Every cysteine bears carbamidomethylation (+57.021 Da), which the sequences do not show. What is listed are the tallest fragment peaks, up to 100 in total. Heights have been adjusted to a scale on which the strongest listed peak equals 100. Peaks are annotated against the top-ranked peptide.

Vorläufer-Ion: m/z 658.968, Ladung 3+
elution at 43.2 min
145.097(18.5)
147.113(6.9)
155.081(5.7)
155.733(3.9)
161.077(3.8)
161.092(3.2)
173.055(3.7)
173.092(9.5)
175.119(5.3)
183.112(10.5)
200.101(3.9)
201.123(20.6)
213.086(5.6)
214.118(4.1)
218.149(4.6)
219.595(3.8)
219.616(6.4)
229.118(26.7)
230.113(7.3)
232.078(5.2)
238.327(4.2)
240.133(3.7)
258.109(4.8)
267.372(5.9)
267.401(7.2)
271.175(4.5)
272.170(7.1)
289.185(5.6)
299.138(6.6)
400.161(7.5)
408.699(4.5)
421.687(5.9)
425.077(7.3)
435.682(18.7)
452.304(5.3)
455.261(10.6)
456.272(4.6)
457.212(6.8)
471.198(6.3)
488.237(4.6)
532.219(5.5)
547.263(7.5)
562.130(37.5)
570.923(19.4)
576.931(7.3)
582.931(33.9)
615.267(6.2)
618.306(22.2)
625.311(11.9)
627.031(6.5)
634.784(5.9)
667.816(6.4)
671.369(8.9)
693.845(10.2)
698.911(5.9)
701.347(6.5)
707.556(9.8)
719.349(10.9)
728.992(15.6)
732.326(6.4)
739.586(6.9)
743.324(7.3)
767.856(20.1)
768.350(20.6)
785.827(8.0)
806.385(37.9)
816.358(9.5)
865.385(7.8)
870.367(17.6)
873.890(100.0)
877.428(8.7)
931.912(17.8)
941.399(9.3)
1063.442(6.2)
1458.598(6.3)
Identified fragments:
ion	m/z
y3++	145.10
y1	147.11
internal TA-H2O	155.08
internal TA	173.09
internal GAA	200.10
a2	201.12
internal DP	213.09
y2	218.15
b2	229.12
internal AAS	230.11
internal EGA	258.11
y3-H2O	271.18
y3	289.19
y5	547.26
y17+++	582.93
y6	618.31
y7-H2O	701.35
y7	719.35
y15++	767.86
y8	806.39
y16-H2O++	816.36
y17-NH3++	865.39
b17-H2O++	870.37
y17++	873.89
y9	877.43
Possible peptides: {"LDPDDREEGAASTAEEAAK": 0.99}
Modifications: none | Elemental formula: C79H127N23O36 | Calculated mass: 1973.8814 Da | Backbone bonds with an ion: 10 of 18 | Protein: Methionine aminopeptidase 2 (METAP2, P50579) | Species: Homo sapiens | Order not shown by the fragments: L1-D2, P3-D4, D5-A10

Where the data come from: Organism of origin: Homo sapiens. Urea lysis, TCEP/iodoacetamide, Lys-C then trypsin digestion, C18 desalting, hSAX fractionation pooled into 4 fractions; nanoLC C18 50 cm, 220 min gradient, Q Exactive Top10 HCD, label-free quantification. Fragmentation by HCD.